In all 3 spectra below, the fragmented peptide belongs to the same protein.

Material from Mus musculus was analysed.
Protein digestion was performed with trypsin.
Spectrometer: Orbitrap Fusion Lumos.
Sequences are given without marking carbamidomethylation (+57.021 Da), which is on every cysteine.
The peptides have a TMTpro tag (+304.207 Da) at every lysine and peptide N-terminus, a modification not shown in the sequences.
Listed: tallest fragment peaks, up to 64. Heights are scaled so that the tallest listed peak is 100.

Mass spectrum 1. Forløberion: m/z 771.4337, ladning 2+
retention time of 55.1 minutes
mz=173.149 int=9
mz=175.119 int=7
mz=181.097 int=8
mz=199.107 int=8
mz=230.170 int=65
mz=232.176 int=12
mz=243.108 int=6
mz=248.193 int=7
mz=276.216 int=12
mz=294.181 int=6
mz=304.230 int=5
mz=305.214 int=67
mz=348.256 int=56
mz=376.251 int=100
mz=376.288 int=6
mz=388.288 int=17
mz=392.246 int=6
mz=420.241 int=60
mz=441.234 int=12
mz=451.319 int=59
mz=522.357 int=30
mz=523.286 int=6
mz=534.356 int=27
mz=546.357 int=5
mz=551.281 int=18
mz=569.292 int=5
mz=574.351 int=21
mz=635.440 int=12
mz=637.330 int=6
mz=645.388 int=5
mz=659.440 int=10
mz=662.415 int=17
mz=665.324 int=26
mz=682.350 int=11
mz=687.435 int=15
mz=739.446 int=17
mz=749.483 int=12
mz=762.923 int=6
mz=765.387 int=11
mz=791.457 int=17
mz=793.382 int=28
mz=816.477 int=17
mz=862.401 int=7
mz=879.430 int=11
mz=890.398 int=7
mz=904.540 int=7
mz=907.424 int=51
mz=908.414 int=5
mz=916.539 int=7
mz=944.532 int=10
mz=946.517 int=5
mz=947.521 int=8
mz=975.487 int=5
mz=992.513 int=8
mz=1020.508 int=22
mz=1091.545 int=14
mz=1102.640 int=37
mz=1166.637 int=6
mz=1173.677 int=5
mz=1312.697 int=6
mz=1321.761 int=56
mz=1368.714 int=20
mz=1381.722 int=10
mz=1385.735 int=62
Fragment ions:
ion	m/z
y1 +K	451.319
y2 +A	522.357
y3 +L	635.440
y4 +N	749.483
b1 +D	420.241
b2 +M	551.281
b3 +N	665.324
b4 +Q	793.382
b5 +N	907.424
b6 +L	1020.508
b7 +A	1091.545
b5-NH3	890.398
a1	392.246
a2	523.286
a3	637.330
a4	765.387
a5	879.430
a6	992.513
precursor-NH3^2	762.923
whole tag	305.214
ID: DMNQNLAK
Confidence: 99%
Likely also present: APTIEQM(+15.99)K (2+), giving b3 574.351, b4 687.435, b5 816.477, b6 944.532, y7 1166.637

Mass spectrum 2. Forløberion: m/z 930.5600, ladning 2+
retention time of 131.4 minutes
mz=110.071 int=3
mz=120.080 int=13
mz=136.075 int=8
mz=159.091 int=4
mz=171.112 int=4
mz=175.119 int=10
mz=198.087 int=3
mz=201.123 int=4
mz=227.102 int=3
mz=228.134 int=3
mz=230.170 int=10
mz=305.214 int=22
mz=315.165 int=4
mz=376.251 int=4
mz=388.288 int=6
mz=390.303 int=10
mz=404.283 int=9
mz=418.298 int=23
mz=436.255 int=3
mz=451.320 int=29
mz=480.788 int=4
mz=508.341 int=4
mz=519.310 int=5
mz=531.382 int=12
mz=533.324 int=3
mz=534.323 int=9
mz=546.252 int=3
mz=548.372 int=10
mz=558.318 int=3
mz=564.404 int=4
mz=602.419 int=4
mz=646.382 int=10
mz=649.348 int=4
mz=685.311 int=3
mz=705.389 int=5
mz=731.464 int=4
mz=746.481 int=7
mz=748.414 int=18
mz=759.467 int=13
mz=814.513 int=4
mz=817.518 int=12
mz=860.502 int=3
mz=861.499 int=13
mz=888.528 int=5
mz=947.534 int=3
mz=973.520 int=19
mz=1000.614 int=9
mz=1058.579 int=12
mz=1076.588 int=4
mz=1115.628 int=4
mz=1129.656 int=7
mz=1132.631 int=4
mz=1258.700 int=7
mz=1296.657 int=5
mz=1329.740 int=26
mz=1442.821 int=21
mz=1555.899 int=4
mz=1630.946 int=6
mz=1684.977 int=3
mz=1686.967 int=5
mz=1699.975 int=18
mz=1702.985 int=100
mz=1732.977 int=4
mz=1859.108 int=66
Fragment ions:
ion	m/z
y1 +R	175.119
y8	814.513
y10 +SV	1000.614
y11 +E	1129.656
y12 +E	1258.700
y13 +A	1329.740
y14 +I	1442.821
b1 +L	418.298
b2 +I	531.382
b3 +A	602.419
b4 +E	731.464
b5 +E	860.502
b6 +S	947.534
b8-H2O	1115.628
a1	390.303
whole tag	305.214
ID: LIAEESVSLLAAALR
Confidence: 99%

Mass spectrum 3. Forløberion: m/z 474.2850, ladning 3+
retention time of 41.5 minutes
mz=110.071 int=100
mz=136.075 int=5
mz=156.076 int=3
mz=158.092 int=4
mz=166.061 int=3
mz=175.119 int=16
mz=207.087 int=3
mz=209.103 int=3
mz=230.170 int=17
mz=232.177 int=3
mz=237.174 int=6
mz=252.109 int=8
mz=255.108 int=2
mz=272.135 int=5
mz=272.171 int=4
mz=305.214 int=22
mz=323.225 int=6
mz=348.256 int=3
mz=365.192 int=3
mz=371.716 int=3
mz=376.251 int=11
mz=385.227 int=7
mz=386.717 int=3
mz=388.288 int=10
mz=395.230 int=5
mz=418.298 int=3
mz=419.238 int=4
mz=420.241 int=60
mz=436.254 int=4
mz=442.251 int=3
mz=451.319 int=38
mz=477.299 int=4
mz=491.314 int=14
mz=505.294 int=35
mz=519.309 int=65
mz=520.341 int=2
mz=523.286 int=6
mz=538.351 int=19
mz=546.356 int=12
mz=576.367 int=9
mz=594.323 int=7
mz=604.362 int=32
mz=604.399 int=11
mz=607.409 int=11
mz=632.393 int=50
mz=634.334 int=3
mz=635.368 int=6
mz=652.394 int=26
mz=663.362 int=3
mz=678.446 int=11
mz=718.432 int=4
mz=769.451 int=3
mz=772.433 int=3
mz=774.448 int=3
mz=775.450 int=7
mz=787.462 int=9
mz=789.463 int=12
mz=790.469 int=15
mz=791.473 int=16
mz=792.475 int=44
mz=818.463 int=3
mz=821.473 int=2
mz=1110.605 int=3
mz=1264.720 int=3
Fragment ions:
ion	m/z
y1 +K	451.319
y2 +S	538.351
y3 +N	652.394
y4^2 +H	395.230
b1 +D	420.241
b2 +V	519.309
b3 +I	632.393
b4 +H	769.451
b4^2	385.227
b5^2 +N	442.251
y2-H2O	520.341
y3-NH3	635.368
y4-NH3	772.433
y4-NH3^2	386.717
a2	491.314
a3	604.399
int. HN	252.109
int. IHN	365.192
immonium H	110.071
whole tag	305.214
ID: DVIHNSK
Confidence: 99%

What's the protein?
Monofunctional C1-tetrahydrofolate synthase, mitochondrial (Mthfd1l, Q3V3R1).

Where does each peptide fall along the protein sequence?
DVIHNSK (76-82), DMNQNLAK (112-119), LIAEESVSLLAAALR (311-325).

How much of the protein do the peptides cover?
Together they cover 30 out of 977 residues (3%).